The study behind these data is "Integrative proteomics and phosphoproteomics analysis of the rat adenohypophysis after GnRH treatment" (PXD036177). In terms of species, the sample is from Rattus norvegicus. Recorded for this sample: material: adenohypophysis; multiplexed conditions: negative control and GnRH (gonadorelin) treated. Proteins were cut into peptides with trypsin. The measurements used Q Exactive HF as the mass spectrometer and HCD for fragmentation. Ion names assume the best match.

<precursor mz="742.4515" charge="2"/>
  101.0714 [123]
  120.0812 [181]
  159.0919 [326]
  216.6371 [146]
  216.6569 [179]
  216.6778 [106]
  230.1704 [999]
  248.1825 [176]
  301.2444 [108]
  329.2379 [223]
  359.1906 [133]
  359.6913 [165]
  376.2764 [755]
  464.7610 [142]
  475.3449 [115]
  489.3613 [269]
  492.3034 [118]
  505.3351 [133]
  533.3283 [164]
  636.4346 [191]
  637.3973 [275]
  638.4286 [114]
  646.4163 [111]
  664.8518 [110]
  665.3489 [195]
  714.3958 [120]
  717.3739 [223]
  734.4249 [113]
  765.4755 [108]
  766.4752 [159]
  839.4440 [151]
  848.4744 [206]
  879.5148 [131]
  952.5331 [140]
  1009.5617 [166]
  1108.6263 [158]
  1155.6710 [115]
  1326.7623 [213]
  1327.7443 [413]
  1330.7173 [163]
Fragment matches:
- y1, 376.28
- y2, 475.34
- y5, 879.51
- y7, 1155.67
- b1, 329.24
- b2, 492.30
- b6, 1009.56
- b7, 1108.63
- a1, 301.24
- Q immonium, 101.07
- F immonium, 120.08
- whole tag, 230.17
Top candidate: [TMT6plex]-VYIFQEVK[TMT6plex] (confident, 98%)
Theoretical neutral mass: 1482.8852 Da; Intensity explained: 39%; Backbone bonds with an ion: 5 of 7; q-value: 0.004; Protein match: Plastin-3 (Pls3, Q63598); Position in protein: 78-85; Species: Rattus norvegicus; Observed mass: 1482.888 Da; Cleavage: one end was not made by the enzyme